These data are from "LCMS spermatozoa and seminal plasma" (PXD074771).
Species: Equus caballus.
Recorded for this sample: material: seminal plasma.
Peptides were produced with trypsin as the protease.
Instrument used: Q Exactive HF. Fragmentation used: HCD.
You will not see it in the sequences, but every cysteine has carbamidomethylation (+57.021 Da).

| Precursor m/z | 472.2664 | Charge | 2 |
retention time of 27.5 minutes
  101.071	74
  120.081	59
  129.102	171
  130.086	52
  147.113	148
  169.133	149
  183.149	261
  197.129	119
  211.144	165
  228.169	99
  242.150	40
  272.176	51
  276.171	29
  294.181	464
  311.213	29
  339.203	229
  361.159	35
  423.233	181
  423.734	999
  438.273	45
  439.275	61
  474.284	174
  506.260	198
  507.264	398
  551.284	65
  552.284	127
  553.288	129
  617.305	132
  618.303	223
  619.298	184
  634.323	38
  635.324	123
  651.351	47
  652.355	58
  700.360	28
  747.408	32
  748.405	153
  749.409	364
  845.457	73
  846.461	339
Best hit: VPLQPDFK
Reliability: near certain, 99%
Competing matches: nothing close
Precursor mass error: +0.8 ppm | Protein match: Lipocalin 2 (LCN2, A0A9L0SLH9) | Taxon: Equus caballus | Observed mass: 942.518 Da | Stretches of unproven order: V1-P2, P5-D6
Labelled peaks: 101.071 [imm(Q)]; 120.081 [imm(F)]; 129.102 [y1-H2O+]; 130.086 [y1-NH3+]; 147.113 [y1+]; 169.133 [a2+]; 197.129 [b2+]; 276.171 [y2-H2O+]; 294.181 [y2+]; 339.203 [int PLQ]; 438.273 [b4+]; 506.260 [y4+]; 551.284 [int PLQPD]; 634.323 [y5+]; 747.408 [y6+]